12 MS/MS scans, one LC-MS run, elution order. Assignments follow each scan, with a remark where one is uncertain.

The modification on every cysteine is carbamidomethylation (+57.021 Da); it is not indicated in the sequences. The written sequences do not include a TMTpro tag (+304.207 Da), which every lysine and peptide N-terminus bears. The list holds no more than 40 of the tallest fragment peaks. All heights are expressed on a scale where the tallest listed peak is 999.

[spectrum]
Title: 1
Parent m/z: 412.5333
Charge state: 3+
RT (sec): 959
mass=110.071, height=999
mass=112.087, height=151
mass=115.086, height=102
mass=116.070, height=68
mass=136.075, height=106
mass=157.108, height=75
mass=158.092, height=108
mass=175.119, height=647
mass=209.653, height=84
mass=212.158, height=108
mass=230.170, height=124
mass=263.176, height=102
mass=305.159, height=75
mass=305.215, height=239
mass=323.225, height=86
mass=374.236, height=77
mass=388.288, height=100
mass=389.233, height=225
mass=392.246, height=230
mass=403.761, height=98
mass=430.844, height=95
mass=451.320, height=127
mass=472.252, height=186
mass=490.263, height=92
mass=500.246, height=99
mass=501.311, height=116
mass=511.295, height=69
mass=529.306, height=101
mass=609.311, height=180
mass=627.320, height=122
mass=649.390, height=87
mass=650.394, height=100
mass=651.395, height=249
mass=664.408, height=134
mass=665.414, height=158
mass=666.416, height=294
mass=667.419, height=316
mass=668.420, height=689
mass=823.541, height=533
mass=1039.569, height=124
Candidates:
#1 SHHS(ph)LDR	85%
Peak identities: y1 at 175.12 | b1 at 392.25 | b2 at 529.31 | y1-H2O at 157.11 | y1-NH3 at 158.09 | y4-H3PO4 at 472.25 | y5-H3PO4 at 609.31 | y5-H3PO4++ at 305.16 | b2-H2O at 511.30 | a2 at 501.31 | immonium H at 110.07 | immonium R-NH3 at 112.09 | whole tag at 305.22

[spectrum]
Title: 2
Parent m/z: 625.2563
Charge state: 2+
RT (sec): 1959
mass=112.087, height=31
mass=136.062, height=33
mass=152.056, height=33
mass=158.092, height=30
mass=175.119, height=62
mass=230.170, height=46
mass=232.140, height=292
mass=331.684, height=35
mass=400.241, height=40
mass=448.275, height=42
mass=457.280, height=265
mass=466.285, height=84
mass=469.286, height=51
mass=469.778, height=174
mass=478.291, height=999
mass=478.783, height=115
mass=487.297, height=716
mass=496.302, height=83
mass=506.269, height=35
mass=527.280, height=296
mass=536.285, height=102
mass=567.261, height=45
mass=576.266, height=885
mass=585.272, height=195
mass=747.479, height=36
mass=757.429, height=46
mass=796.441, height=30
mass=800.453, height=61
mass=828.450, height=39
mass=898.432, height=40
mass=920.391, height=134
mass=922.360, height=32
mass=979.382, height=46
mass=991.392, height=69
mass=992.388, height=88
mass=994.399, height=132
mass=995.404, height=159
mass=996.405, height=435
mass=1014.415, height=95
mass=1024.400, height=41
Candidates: unassigned

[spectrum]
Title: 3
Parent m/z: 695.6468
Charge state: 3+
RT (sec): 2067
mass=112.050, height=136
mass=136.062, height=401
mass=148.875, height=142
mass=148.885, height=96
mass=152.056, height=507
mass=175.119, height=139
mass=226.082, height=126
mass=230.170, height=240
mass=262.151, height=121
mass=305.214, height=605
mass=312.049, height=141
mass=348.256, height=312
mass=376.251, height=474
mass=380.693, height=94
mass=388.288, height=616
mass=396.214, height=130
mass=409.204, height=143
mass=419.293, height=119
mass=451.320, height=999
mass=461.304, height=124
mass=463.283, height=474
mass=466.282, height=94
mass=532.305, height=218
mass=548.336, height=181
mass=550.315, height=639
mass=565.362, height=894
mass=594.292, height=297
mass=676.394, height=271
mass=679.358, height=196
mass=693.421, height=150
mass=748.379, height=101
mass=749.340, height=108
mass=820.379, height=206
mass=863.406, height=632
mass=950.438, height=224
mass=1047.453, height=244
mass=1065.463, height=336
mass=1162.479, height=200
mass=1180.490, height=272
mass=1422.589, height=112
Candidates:
#1 ASSES(ph)DSDDNQNK	90%
#2 ASSESDS(ph)DDNQNK	10%
Peak identities under the best match: y1 at 451.32 | y2 at 565.36 | y3 at 693.42 | b1 at 376.25 | b2 at 463.28 | b3 at 550.32 | b4 at 679.36 | y2-NH3 at 548.34 | y3-NH3 at 676.39 | b3-H2O at 532.31 | b5-H3PO4 at 748.38 | b6-H3PO4 at 863.41 | b7-H3PO4 at 950.44 | b8-H3PO4 at 1065.46 | b9-H3PO4 at 1180.49 | b11-H3PO4 at 1422.59 | a1 at 348.26 | whole tag at 305.21

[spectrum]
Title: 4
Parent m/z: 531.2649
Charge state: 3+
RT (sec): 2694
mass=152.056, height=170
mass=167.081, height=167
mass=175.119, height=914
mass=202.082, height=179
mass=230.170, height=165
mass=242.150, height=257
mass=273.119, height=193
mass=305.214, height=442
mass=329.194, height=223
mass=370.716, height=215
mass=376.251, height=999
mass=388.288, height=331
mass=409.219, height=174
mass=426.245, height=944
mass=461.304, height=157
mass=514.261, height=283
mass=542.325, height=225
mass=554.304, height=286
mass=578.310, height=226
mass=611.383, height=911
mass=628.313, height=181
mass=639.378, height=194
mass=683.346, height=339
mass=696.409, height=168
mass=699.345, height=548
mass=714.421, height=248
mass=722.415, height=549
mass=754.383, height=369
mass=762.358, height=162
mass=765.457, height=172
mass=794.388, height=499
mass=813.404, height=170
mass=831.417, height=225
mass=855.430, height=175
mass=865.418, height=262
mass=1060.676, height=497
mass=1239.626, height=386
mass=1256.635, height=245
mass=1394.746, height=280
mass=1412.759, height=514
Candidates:
#1 APS(ph)PTAEQPPGR	99%
Peak identities: y1 at 175.12 | y3 at 329.19 | y4 at 426.25 | y5 at 554.30 | y6 at 683.35 | y7 at 754.38 | y8 at 855.43 | b1 at 376.25 | y4-NH3 at 409.22 | b3-H3PO4 at 542.33 | b4-H3PO4 at 639.38 | whole tag at 305.21

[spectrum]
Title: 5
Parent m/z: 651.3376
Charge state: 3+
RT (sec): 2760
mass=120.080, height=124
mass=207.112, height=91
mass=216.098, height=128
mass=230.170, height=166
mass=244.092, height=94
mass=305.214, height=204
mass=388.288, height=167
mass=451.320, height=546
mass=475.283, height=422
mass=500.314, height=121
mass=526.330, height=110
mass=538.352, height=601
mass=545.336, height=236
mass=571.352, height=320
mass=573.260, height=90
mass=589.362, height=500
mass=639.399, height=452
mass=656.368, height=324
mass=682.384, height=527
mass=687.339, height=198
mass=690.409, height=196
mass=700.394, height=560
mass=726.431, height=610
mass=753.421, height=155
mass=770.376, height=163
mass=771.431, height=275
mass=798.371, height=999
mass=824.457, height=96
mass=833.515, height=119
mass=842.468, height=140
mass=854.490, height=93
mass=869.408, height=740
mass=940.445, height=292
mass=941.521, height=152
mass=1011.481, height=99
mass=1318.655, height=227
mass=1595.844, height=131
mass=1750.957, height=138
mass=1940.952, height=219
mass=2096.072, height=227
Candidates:
#1 TS(ph)PQAAASQSTSK	90%
#2 T(ph)SPQAAASQSTSK	5%
Peak identities under the best match: y1 at 451.32 | y2 at 538.35 | y3 at 639.40 | y4 at 726.43 | y5 at 854.49 | y6 at 941.52 | b2 at 573.26 | b4 at 798.37 | b5 at 869.41 | b6 at 940.45 | b7 at 1011.48 | b2-H3PO4 at 475.28 | b4-H3PO4 at 700.39 | b5-H3PO4 at 771.43 | b6-H3PO4 at 842.47 | a4 at 770.38 | int(SQ) at 216.10 | whole tag at 305.21

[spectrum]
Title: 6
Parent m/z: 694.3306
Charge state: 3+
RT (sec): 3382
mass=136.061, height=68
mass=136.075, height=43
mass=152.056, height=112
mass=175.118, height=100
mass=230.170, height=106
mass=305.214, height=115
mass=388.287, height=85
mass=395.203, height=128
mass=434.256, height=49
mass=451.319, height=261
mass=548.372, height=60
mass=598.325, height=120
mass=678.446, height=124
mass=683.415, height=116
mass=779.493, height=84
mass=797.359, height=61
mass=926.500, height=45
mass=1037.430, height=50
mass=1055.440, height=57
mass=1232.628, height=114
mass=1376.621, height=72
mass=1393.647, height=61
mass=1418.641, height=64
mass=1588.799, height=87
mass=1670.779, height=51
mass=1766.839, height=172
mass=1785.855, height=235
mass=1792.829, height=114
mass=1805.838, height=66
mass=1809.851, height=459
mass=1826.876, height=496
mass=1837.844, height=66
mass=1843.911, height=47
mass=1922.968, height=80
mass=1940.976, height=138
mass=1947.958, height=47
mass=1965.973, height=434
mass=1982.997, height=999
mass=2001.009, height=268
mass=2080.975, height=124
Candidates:
#1 ERS(ph)LREESWEYGR	90%
Peak identities: y1 at 175.12 | y3 at 395.20 | y6 at 797.36 | y8 at 1055.44 | b1 at 434.26 | y8-H2O at 1037.43 | y11-H3PO4 at 1393.65 | b10-H3PO4 at 1588.80 | precursor at 2080.98 | immonium Y at 136.08 | whole tag at 305.21

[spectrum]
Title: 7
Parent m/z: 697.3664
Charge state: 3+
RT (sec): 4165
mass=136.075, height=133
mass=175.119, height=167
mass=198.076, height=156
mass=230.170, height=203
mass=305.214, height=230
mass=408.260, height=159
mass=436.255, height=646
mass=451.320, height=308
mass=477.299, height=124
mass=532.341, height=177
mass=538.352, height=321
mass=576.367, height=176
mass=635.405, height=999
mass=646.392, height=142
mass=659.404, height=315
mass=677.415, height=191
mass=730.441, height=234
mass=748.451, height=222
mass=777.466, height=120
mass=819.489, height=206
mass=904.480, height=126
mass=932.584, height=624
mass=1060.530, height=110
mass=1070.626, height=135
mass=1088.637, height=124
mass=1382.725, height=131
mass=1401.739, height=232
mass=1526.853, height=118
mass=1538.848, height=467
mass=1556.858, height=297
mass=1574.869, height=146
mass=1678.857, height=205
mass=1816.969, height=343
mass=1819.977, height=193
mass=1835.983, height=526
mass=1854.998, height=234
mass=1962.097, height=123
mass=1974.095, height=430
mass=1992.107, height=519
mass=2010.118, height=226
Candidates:
#1 MPIEESS(ph)PEKVR	80%
#2 MPIEES(ph)SPEKVR	10%
Peak identities under the best match: y1 at 175.12 | y5 at 932.58 | b1 at 436.26 | b3 at 646.39 | b5 at 904.48 | y7-H3PO4 at 1088.64 | y11-H3PO4 at 1556.86 | b7-H3PO4 at 1060.53 | a1 at 408.26 | int(PEK) at 659.40 | whole tag at 305.21

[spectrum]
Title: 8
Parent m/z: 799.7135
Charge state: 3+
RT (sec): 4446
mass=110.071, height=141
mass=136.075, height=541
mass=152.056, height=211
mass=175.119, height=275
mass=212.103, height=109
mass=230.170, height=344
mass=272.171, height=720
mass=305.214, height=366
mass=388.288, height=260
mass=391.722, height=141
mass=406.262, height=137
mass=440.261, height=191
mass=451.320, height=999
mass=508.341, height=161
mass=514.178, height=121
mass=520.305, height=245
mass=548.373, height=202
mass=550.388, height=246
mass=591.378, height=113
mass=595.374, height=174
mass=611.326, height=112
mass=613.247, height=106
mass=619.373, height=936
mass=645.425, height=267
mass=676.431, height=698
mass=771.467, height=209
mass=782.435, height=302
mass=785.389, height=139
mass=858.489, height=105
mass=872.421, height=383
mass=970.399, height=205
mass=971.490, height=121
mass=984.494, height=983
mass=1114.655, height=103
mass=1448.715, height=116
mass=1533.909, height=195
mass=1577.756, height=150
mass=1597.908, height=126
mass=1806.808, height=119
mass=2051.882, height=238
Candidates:
#1 TNVYSDLGSSVSSSAGQT(ph)PR	95%
Peak identities: y1 at 175.12 | y2 at 272.17 | y9 at 970.40 | b1 at 406.26 | b2 at 520.31 | b3 at 619.37 | b4 at 782.44 | b6 at 984.49 | y6-H3PO4 at 611.33 | y8-H3PO4 at 785.39 | y9-H3PO4 at 872.42 | y10-H3PO4 at 971.49 | a3 at 591.38 | immonium Y at 136.08 | whole tag at 305.21

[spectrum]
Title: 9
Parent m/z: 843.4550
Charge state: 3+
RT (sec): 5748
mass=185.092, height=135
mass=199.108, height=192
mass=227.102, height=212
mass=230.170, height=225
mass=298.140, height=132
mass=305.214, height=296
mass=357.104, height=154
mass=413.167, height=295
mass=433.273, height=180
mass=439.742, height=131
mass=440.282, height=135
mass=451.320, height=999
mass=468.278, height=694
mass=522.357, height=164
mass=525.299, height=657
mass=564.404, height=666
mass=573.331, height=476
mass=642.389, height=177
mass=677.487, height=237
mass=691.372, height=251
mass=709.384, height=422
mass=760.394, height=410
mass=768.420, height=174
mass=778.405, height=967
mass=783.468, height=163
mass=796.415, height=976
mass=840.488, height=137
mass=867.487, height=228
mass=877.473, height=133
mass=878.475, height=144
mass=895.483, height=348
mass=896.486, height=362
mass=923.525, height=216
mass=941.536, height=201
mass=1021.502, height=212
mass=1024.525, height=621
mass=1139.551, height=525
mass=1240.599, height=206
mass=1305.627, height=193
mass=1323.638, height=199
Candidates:
#1 QAS(ph)PLGTPTPEADTTLLK	90%
Peak identities: y1 at 451.32 | y2 at 564.40 | y3 at 677.49 | b1 at 433.27 | b3-H3PO4 at 573.33 | b5-H3PO4 at 783.47 | b6-H3PO4 at 840.49 | b7-H3PO4 at 941.54 | b7-H2O at 1021.50 | int(PEA) at 298.14 | int(PEAD) at 413.17 | whole tag at 305.21

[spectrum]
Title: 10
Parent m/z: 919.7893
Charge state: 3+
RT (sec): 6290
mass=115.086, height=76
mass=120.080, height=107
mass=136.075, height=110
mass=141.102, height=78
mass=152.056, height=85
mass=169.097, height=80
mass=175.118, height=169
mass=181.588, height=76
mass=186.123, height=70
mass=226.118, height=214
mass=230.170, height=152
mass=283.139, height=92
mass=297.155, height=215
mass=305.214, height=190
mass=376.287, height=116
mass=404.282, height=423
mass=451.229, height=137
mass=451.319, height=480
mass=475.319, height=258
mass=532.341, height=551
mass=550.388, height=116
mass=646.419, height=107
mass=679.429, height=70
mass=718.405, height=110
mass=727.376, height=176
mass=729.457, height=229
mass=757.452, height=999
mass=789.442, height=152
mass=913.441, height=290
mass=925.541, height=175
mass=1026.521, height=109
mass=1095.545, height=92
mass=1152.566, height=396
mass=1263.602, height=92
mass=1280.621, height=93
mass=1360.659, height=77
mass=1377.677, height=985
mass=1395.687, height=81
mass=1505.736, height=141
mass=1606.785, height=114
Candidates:
#1 VAGPQPAQTGAPQGS(ph)LGEYLFER	99%
Peak identities: y1 at 175.12 | y3 at 451.23 | y3++ at 226.12 | y5 at 727.38 | y7 at 913.44 | y8 at 1026.52 | b1 at 404.28 | b2 at 475.32 | b3 at 532.34 | b5 at 757.45 | b7 at 925.54 | y9-H3PO4 at 1095.55 | y10-H3PO4 at 1152.57 | y11-H3PO4 at 1280.62 | y12-H3PO4 at 1377.68 | y14-H3PO4 at 1505.74 | y15-H3PO4 at 1606.79 | a1 at 376.29 | a5 at 729.46 | int(PA-CO) at 141.10 | int(PA) at 169.10 | int(GPQ) at 283.14 | int(QPA) at 297.16 | immonium F at 120.08 | immonium Y at 136.08 | whole tag at 305.21

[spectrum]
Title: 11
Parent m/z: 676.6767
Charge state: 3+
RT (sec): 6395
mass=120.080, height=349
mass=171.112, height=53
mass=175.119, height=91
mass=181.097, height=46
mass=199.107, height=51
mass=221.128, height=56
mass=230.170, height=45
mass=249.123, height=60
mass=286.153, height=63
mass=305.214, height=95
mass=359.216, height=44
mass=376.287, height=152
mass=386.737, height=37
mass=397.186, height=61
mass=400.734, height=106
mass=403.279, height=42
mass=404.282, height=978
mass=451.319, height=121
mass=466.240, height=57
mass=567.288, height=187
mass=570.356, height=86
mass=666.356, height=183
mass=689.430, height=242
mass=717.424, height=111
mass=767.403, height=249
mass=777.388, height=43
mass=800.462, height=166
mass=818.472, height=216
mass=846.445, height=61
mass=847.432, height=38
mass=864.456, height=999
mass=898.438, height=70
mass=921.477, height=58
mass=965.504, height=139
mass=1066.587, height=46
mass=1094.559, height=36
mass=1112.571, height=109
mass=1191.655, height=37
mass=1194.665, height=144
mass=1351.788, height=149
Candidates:
#1 VPS(ph)FTFTPTVTYQR	99%
Peak identities: y1 at 175.12 | y3 at 466.24 | y4 at 567.29 | y5 at 666.36 | y6 at 767.40 | y7 at 864.46 | y8 at 965.50 | y9 at 1112.57 | b1 at 404.28 | y2-NH3 at 286.15 | y7-H2O at 846.45 | y7-NH3 at 847.43 | y9-H2O at 1094.56 | b3-H3PO4 at 570.36 | b4-H3PO4 at 717.42 | b5-H3PO4 at 818.47 | b5-H2O at 898.44 | b7-H3PO4 at 1066.59 | a1 at 376.29 | int(TP-CO) at 171.11 | int(TP-H2O) at 181.10 | int(TP) at 199.11 | int(FT-CO) at 221.13 | int(FT) at 249.12 | immonium F at 120.08 | whole tag at 305.21

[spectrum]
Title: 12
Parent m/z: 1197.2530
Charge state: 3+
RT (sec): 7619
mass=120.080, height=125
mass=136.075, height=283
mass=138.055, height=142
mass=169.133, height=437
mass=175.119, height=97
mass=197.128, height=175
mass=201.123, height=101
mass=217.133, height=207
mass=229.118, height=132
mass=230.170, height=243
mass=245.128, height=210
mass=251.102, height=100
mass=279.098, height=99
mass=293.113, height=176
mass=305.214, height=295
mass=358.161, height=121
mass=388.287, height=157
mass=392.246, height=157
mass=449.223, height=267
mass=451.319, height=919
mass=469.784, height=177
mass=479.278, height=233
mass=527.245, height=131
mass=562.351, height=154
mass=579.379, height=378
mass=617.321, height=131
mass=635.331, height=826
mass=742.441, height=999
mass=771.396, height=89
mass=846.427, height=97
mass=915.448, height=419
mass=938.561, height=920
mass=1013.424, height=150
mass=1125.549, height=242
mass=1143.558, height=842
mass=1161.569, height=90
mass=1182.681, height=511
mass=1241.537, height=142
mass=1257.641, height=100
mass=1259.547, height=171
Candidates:
#1 SSSS(ph)PGGSLDLVSALEDYEEPFPVYQK	70%
#2 SSS(ph)SPGGSLDLVSALEDYEEPFPVYQK	20%
Peak identities under the best match: y1 at 451.32 | y2 at 579.38 | y3 at 742.44 | y5 at 938.56 | y5++ at 469.78 | y7 at 1182.68 | b1 at 392.25 | b2 at 479.28 | b10 at 1259.55 | y2-NH3 at 562.35 | y12-H2O++ at 915.45 | b4-H3PO4 at 635.33 | b7-H3PO4 at 846.43 | b8-H2O at 1013.42 | b10-H3PO4 at 1161.57 | b10-H2O at 1241.54 | int(PV-CO) at 169.13 | int(PV) at 197.13 | int(SL) at 201.12 | int(PF-CO) at 217.13 | int(LD) at 229.12 | int(PF) at 245.13 | int(DY-CO) at 251.10 | int(DY) at 279.10 | int(YE) at 293.11 | int(LED) at 358.16 | int(PGGSLD) at 527.25 | immonium F at 120.08 | immonium Y at 136.08 | whole tag at 305.21

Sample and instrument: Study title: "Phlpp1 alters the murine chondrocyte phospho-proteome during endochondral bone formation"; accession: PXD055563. The sample derives from Mus musculus. Experimental condition: material: chondrocytes; extract: phosphopeptide enriched (Fe-NTA); fraction: 07. Proteolysis: trypsin. Spectra from Orbitrap Fusion Lumos.